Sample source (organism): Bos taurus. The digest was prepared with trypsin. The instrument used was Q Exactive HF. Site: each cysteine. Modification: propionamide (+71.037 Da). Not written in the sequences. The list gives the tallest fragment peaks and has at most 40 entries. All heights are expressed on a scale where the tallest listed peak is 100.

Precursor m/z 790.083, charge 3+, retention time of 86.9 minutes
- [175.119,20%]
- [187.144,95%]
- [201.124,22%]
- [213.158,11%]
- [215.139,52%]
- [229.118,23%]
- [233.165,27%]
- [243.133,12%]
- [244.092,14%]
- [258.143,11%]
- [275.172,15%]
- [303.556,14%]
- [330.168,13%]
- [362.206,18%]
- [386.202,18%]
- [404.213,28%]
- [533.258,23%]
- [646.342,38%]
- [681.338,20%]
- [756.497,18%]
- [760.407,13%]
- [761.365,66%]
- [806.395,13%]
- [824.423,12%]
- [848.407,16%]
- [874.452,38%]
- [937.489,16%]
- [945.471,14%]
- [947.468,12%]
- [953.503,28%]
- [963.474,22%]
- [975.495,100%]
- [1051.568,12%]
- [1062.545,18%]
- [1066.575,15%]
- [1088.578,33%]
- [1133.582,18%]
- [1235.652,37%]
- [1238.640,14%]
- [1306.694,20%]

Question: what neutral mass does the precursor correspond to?
Neutral mass = 3 × (m/z − 1.00728) = 2367.227 Da.

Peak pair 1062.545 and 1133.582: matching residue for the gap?
The spacing comes out at 71.037. That corresponds to alanine (A), residue mass 71.037.

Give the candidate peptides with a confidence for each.
TLFTGSLENVAFITLDIEEQK - almost certain, 99%

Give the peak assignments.
ion	m/z
y8+	975.495
a2+	187.144
y6+	761.365
b2+	215.139
y7+	874.452
y5+	646.342
y10+	1235.652
y9+	1088.578
y17++	953.503
y3+	404.213
y4+	533.258
int. LD	229.118
b9+	963.474
int. SL	201.124
y11+	1306.694
b3+	362.206
y3-H2O+	386.202
b10+	1062.545
b11+	1133.582
y2+	275.172
b9-H2O+	945.471
int. EN	244.092
y13++	760.407
int. SLE	330.168
int. LE	243.133
y2-NH3+	258.143

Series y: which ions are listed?
y2, y3, y4, y5, y6, y7, y8, y9, y10, y11, y13 and y17.